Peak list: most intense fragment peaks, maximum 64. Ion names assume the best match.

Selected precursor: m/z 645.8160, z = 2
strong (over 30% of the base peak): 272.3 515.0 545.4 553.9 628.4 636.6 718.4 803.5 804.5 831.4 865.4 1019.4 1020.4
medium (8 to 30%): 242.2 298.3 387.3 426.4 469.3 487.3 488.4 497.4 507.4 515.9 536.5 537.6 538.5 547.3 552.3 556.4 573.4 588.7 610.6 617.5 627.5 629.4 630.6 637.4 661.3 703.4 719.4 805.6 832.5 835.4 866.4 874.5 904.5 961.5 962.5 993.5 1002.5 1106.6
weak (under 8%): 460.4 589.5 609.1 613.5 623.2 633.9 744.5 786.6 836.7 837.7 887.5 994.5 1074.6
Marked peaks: 272.3 y2, 298.3 b3, 387.3 y3, 426.4 b4, 497.4 y8++, 547.3 y4, 553.9 y9++, 556.4 b5-NH3, 573.4 b5, 610.6 y10++, 613.5 b6-NH3, 636.6 precursor-H2O++, 661.3 y5, 718.4 y6, 719.4 y6 iso1, 744.5 b7, 865.4 y7, 866.4 y7 iso1, 887.5 b8-NH3, 904.5 b8, 993.5 y8, 994.5 y8 iso1, 1002.5 b9-NH3, 1019.4 b9, 1020.4 b9 iso1, 1106.6 y9
Peptide: ALLQFGNC[Carbamidomethyl]DPR [0.99]
Theoretical neutral mass: 1289.6187 Da | Cleavages seen: 9 of 10 | Taxon: Magallana gigas | Stretches of unproven order: P10-R11

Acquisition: The sample was prepared from Magallana gigas. Recorded for this sample: material: gill mitochondria; extract: phosphoprotein-enriched mitochondrial proteins. Proteins were digested with trypsin. Fragment m/z values are accurate only to about 0.5.